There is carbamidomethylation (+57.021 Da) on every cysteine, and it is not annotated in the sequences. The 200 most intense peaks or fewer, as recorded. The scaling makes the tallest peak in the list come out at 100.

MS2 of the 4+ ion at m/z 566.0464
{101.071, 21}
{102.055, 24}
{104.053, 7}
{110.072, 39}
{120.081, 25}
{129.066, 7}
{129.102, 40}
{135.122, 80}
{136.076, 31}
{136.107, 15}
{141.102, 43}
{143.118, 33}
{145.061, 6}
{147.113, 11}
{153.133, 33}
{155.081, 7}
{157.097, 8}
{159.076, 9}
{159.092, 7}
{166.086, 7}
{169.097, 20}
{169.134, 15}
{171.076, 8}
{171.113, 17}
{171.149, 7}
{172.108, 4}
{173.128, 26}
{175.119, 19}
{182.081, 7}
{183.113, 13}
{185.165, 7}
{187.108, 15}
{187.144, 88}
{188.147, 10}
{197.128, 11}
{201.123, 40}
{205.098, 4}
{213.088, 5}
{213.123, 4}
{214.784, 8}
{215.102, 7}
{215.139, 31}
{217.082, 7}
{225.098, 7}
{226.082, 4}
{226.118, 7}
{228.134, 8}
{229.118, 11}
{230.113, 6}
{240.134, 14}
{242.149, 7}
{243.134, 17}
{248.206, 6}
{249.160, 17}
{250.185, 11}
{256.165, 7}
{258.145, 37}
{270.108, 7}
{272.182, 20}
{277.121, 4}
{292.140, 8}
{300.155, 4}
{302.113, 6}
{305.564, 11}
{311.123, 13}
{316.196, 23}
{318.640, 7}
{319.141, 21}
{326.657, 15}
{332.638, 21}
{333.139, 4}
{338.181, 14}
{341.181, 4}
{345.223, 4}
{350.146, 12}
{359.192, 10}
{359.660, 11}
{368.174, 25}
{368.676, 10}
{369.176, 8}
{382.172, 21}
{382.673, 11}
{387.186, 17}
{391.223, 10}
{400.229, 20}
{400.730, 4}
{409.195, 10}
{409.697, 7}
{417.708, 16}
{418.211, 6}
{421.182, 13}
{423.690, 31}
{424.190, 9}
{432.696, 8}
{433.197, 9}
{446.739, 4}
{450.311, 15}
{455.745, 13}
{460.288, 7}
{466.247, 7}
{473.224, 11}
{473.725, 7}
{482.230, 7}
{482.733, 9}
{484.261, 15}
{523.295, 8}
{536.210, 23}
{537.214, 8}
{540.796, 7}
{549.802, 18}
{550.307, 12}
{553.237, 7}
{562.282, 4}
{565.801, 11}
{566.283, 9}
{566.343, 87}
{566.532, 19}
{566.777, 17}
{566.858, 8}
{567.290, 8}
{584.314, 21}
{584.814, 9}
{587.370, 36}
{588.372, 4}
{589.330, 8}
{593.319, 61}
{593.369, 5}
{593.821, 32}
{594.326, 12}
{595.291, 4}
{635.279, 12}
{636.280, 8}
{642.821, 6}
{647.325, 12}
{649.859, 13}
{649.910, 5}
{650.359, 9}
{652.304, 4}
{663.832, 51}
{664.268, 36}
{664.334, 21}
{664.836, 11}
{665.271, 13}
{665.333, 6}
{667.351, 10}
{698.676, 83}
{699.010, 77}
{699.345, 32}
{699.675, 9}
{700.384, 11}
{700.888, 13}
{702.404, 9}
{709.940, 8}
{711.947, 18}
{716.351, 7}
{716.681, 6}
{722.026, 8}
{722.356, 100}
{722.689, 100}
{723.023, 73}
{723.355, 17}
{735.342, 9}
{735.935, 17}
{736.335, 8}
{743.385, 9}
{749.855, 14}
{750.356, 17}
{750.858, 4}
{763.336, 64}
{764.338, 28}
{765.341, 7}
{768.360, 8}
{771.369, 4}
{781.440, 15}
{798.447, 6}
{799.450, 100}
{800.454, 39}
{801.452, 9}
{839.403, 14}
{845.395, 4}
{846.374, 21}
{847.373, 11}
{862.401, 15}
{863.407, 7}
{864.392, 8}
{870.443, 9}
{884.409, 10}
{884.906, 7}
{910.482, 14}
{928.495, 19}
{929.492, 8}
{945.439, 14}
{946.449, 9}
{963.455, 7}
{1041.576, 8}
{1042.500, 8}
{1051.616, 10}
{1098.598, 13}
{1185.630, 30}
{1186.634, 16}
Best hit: VPGHEDQVTISGLEPDHK(+6)YK(+6) 99%
Modified residues: a heavy SILAC label on K18 and a heavy SILAC label on K20
Elemental formula: C87[13C]12H153N27O33
Monoisotopic mass: 2260.1527 Da
Matched intensity: 40%
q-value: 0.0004
Observed mass: 2260.156 Da
Stretches of unproven order: V1-P2, G3-D6
Matched peaks: 101.07 imm. Q, 102.06 imm. E, 110.07 imm. H, 135.12 y1-H2O, 136.08 imm. Y, 136.11 y1-NH3, 153.13 y1, 169.13 a2, 197.13 b2, 240.13 int(ISG-H2O), 258.15 int(ISG), 292.14 int(PGH), 300.16 int(GLE), 316.20 y2, 350.15 int(PDH), 359.19 int(TISG), 382.17 b7^2+, 382.67 b7^2+ isotope, 387.19 int(SGLE), 391.22 y6-H2O^2+, 400.23 y6^2+, 400.73 y6^2+ isotope, 421.18 int(PGHE), 450.31 y3, 455.75 y7-H2O^2+, 473.22 b9-H2O^2+, 473.73 b9-H2O^2+ isotope, 482.23 b9^2+, 484.26 int(PDHK(+6)), 536.21 int(PGHED), 537.21 int(PGHED) isotope, 540.80 y9-H2O^2+, 549.80 y9^2+, 550.31 y9^2+ isotope, 584.31 y10-H2O^2+, 584.81 y10-H2O^2+ isotope, 587.37 y4, 588.37 y4 isotope, 593.32 y10^2+, 593.82 y10^2+ isotope, 594.33 y10^2+ 2nd isotope, 635.28 b6, 636.28 b6 isotope, 647.33 int(PDHK(+6)Y), 649.86 y11^2+, 650.36 y11^2+ isotope, 664.27 int(PGHEDQ), 665.27 int(PGHEDQ) isotope, 700.38 y12^2+, 700.89 y12^2+ isotope, 702.40 y5, 735.34 a7, 763.34 b7, 764.34 b7 isotope, 765.34 b7 2nd isotope, 781.44 y6-H2O, 799.45 y6, 800.45 y6 isotope, 801.45 y6 2nd isotope, 862.40 b8, 863.41 b8 isotope, 910.48 y7-H2O, 928.50 y7, 929.49 y7 isotope, 945.44 b9-H2O, 946.45 b9-H2O isotope, 963.46 b9, 1041.58 y8, 1098.60 y9, 1185.63 y10, 1186.63 y10 isotope

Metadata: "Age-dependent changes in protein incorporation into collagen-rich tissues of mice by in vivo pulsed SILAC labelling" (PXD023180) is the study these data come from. The sample comes from Mus musculus. For digestion, trypsin was used. Fragmentation used: HCD.